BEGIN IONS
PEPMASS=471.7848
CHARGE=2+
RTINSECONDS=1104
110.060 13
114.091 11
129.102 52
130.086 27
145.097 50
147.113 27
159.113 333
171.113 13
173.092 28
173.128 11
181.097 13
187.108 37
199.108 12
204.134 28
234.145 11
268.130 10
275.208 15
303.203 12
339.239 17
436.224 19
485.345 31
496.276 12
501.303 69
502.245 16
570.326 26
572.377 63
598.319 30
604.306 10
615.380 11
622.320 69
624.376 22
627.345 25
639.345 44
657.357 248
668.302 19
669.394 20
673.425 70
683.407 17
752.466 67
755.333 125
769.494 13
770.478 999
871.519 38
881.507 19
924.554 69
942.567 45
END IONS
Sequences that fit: {"ATPTSPIKK": 0.99}
Modifications: none
Elemental formula: C42H75N11O13
Error: +0.5 ppm
Matched intensity: 55%
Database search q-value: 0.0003
Source protein: Protein phosphatase 1 regulatory subunit 12A (PPP1R12A, O14974)
Residues: 405-413
Organism: Homo sapiens
Measured neutral mass: 941.555 Da
Residues whose order the peaks leave open: P6-I7
What each peak is:
129.102 y1-H2O
130.086 y1-NH3
145.097 a2
147.113 y1
171.113 int TP-CO
173.092 b2
181.097 int TP-H2O
199.108 int TP
275.208 y2
339.239 int PIK
485.345 y4
496.276 int PTSPI
572.377 y5
624.376 int PTSPIK
673.425 y6
752.466 y7-H2O
770.478 y7
871.519 y8
942.567 p

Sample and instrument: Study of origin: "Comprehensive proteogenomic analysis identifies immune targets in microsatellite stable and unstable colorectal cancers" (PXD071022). The biological material was derived from Homo sapiens. Conditions of this sample: material: primary tumor tissue (colon); clinical group: gastrointestinal stromal tumor; extract: HLA class I peptides (W6/32 immunoprecipitation). No protease was added before measurement. Acquisition instrument: Orbitrap Ascend.